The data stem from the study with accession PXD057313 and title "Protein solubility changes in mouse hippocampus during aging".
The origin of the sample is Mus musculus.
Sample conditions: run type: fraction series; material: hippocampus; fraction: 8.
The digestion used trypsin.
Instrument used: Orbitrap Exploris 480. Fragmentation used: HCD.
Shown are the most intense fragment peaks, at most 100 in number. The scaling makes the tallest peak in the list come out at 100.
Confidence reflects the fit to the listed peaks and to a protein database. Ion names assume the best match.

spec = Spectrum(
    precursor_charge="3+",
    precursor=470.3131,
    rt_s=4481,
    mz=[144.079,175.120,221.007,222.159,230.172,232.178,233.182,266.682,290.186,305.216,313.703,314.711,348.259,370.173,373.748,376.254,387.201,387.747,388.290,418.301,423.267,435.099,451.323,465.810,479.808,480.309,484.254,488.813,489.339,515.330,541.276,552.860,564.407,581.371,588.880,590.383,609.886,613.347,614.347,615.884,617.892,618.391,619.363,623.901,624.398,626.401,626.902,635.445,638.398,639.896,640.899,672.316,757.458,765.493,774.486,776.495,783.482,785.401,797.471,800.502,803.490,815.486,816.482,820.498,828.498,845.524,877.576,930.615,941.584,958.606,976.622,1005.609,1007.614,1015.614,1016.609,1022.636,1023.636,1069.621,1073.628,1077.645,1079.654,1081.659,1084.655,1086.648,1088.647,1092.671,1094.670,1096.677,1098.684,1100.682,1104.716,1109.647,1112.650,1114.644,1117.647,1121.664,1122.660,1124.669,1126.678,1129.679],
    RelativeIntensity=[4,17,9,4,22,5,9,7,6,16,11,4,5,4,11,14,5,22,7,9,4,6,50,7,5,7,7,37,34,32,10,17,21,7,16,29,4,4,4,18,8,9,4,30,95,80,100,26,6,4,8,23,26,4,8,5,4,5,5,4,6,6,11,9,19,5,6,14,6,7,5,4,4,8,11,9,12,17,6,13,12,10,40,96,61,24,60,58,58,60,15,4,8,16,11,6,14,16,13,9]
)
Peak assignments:
b(2)++	266.682
cleaved tag	305.216
b(3)-NH3++	314.711
a(1)+	348.259
b(1)+	376.254
b(4)++	387.747
b(5)++	423.267
y(1)+	451.323
b(6)++	479.808
b(2)-NH3+	515.330
y(2)+	564.407
y(3)+	635.445
b(4)-NH3+	757.458
b(4)+	774.486
b(5)-NH3+	828.498
b(5)+	845.524
y(5)+	877.576
a(6)+	930.615
b(6)-NH3+	941.584
b(6)+	958.606
Suggested sequence: [+304.2071]-ARLEALK[+304.2071]
Estimated confidence: fairly high
Mods: a TMTpro tag on the N-terminus and a TMTpro tag on K7; Theoretical neutral mass: 1407.9059 Da; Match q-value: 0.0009